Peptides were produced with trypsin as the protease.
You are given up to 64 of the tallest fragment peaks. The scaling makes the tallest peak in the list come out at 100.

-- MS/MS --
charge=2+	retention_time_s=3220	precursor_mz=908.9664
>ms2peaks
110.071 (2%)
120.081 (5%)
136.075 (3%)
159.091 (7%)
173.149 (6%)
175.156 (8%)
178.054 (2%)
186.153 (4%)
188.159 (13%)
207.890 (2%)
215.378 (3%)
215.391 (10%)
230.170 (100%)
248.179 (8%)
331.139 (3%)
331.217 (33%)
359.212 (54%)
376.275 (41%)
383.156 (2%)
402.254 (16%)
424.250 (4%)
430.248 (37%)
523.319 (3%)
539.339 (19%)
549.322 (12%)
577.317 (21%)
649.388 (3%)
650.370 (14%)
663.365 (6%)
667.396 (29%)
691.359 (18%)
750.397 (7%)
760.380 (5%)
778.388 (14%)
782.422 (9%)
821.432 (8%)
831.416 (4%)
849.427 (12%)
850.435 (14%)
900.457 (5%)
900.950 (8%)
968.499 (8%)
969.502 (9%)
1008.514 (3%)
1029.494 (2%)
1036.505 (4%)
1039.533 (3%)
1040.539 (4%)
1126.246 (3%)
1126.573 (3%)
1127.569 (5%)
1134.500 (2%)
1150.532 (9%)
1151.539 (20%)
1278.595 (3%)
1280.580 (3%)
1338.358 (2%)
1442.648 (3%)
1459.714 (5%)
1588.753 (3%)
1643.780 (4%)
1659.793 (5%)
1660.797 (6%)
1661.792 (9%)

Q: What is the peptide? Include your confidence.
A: [TMT6plex]-EAFNSAWDQYK[TMT6plex]
How sure: 0.99

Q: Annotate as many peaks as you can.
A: 376.28 = y1 +K[TMT6plex], 539.34 = y2 +Y, 667.40 = y3 +Q, 782.42 = y4 +D, 968.50 = y5 +W, 1039.53 = y6 +A, 1126.57 = y7 +S, 359.21 = b1 +[TMT6plex]-E, 430.25 = b2 +A, 577.32 = b3 +F, 691.36 = b4 +N, 778.39 = b5 +S, 849.43 = b6 +A, 1150.53 = b8 +WD, 1278.60 = b9 +Q, 649.39 = y3-H2O, 650.37 = y3-NH3, 760.38 = b5-H2O, 831.42 = b6-H2O, 331.22 = a1, 402.25 = a2, 549.32 = a3, 663.37 = a4, 750.40 = a5, 821.43 = a6, 900.46 = p-NH3(2+), 120.08 = Imm-F, 136.08 = Imm-Y, 159.09 = Imm-W, 230.17 = cleaved tag, 969.50 = y5 13C, 1040.54 = y6 13C, 1127.57 = y7 13C